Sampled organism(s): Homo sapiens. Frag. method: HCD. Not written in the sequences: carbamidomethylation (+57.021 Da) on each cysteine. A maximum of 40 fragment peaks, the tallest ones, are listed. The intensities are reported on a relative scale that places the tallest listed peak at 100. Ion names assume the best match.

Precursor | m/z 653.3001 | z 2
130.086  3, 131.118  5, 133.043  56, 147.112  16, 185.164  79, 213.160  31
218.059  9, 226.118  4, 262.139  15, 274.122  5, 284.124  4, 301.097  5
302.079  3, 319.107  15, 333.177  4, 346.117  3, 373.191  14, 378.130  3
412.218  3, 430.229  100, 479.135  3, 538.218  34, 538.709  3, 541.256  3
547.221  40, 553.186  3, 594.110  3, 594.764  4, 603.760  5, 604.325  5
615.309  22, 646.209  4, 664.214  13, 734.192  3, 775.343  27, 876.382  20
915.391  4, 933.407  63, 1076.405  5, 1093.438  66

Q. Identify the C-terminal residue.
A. Lysine, K.

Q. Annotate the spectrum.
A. y1-NH3 at 130.09; immonium C(cam) at 133.04; y1 at 147.11; a2 at 185.16; b2 at 213.16; int(CG) at 218.06; int(QP) at 226.12; y2 at 262.14; int(LC) at 274.12; int(PAD) at 284.12; int(CGT-H2O) at 301.10; int(CGT) at 319.11; y3 at 333.18; int(CGQ) at 346.12; b3 at 373.19; y4-H2O at 412.22; y4 at 430.23; int(CGTC) at 479.14; y10-H2O^2 at 538.22; y10-NH3^2 at 538.71; y5-NH3 at 541.26; y10^2 at 547.22; y11-H2O^2 at 594.76; y11^2 at 603.76; y6 at 615.31; y7 at 775.34; y9-H2O at 915.39; y9 at 933.41; y10-NH3 at 1076.41; y10 at 1093.44

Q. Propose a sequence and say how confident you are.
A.
1. VLCGTCGQPADK [0.99]

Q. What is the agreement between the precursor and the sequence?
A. The theoretical m/z is 653.2999, which gives an error of +0.3 ppm.

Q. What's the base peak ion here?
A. The m/z 430.229 peak is y4, meaning the last 4 residues (PADK), charge 1+.

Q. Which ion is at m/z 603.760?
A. m/z 603.760 = y11^2; the last 11 residues (LCGTCGQPADK), charge 2+.

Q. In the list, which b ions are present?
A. b2 and b3.